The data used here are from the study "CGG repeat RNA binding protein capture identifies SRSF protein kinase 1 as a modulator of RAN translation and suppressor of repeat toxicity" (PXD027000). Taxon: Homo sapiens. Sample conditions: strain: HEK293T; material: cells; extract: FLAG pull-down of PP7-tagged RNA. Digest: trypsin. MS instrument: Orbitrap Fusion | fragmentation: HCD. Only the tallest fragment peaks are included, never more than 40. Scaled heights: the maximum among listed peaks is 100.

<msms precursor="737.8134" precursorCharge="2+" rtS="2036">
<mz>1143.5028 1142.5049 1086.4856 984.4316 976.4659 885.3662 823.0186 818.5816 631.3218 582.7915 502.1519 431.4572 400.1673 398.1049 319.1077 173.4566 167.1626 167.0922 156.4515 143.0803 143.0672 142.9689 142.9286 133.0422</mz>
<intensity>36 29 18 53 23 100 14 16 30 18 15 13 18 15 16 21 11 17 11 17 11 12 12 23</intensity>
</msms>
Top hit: ATC(cam)GTVGDDNEEAK(+8) (uncertain)
Observed mass: 1473.612 Da
Assignments: 885.37 [y8], 984.43 [y9], 1143.50 [y11 isotope], 1142.50 [y11], 133.04 [imm. C(cam)], 319.11 [int TC(cam)G]